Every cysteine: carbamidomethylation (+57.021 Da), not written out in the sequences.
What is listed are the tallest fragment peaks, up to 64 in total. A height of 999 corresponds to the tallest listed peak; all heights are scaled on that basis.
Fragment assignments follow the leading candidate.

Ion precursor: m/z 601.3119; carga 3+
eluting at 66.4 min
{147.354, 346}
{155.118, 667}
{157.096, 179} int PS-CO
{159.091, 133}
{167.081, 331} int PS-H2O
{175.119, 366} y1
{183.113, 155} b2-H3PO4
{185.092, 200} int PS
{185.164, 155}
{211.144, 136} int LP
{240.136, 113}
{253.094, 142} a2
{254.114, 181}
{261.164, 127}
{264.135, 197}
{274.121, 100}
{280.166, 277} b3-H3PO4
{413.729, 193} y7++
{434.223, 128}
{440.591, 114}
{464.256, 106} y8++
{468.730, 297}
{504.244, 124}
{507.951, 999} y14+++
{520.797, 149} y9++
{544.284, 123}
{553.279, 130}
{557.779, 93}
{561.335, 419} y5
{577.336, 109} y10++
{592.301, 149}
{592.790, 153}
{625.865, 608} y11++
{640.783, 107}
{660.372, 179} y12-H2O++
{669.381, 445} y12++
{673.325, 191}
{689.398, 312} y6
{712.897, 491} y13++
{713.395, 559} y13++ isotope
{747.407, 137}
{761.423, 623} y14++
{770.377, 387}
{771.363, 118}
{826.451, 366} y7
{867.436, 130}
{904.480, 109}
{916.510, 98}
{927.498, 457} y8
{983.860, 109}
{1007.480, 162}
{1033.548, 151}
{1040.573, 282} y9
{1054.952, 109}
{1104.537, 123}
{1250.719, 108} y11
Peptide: S[Phospho]LPSSPLLTHQSISVR
Certainty: 0.99
Also possible: n/a
Mods: phosphorylation on S1 | Formula: C75H129N22O27P | Mass error: +0.2 ppm | Matched intensity: 61% | Bond coverage: 11 of 15 | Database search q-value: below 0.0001 | Observed mass: 1800.914 Da | Order not fixed by the main ion series: S1-L2, S12-V15

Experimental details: Biological source: Mus musculus. The sample: strain: C57; material: sensorimotor cortex homogenate; treatment: alpha-synuclein preformed fibrils; time: 3 months post-injection; extract: phosphopeptide enrichment (PolyMAC). Digested with trypsin. Run on Orbitrap Fusion Lumos, fragmented with HCD.